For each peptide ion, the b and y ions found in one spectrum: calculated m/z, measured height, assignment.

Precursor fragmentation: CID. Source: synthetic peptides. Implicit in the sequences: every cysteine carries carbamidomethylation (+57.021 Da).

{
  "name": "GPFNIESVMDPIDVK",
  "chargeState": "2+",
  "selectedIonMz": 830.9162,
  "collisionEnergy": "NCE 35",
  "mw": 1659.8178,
  "mz": [246.181,302.150,361.208,416.193,474.292,502.260,529.277,566.781,571.345,623.323,658.320,680.345,686.372,745.352,753.879,817.412,844.420,916.481,975.460,1003.513,1090.487,1132.555,1245.640,1300.624,1359.682,1415.651,1506.751,1514.720],
  "I": [5.0,3.0,9.0,8.0,2.0,3.0,24.0,3.0,96.0,4.0,13.0,9.0,55.0,6.0,3.0,49.0,12.0,27.0,14.0,69.0,49.0,100.0,15.0,10.0,11.0,19.0,3.0,11.0],
  "assignment": ["y2","b3","y3","b4","y4","y9++","b5","y10++","y5","y11++","b6","y12++","y6","b7","y13++","y7","b8","y8","b9","y9","b10","y10","y11","b12","y12","b13","y13","b14"]
}

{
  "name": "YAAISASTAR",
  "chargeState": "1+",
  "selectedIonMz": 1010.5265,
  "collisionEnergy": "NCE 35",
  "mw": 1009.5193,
  "mz": [306.145,347.204,419.229,434.236,505.273,506.261,577.298,592.305,664.330,705.389,765.378,776.426,836.415,847.463],
  "I": [46.5,33.8,25.3,52.1,62.0,15.5,57.8,53.5,23.9,100.0,22.5,43.7,46.5,12.7],
  "assignment": ["b3","y3","b4","y4","y5","b5","b6","y6","b7","y7","b8","y8","b9","y9"]
}

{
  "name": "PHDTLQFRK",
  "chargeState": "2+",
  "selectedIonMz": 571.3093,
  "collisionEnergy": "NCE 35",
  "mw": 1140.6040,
  "mz": [226.100,235.119,289.674,303.214,350.146,420.206,450.282,451.194,454.253,498.257,522.783,564.278,578.341,691.425,692.336,792.473,839.405,907.500,995.506,1044.558],
  "I": [5.0,60.0,5.0,2.5,15.0,2.5,12.5,10.0,10.0,55.0,100.0,12.5,15.0,10.0,7.5,47.5,5.0,90.0,7.5,2.5],
  "assignment": ["b4++","b2","y4++","y2","b3","b7++","y3","b4","y7++","b8++","y8++","b5","y4","y5","b6","y6","b7","y7","b8","y8"]
}

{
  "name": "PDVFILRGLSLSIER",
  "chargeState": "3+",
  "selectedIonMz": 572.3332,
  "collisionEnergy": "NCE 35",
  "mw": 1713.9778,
  "mz": [175.119,213.087,312.155,417.246,421.250,437.753,449.761,459.224,504.278,506.303,515.804,549.819,606.361,617.362,628.888,649.877,685.392,702.422,704.394,706.419,751.956,770.940,809.470,841.493,874.499,898.515,1011.599,1098.631],
  "I": [2.0,17.0,11.0,3.0,7.0,1.0,3.0,7.0,13.0,6.0,7.0,24.0,3.0,5.0,26.0,2.0,3.0,100.0,15.0,1.0,99.0,1.0,62.0,1.0,6.0,3.0,2.0,1.0],
  "assignment": ["y1","b2","b3","y3","b7++","y8++","b8++","b4","y4","b9++","y9++","b10++","b11++","y5","y11++","b12++","b6","y12++","y6","b13++","y13++","b14++","y14++","b7","y8","b8","b9","b10"]
}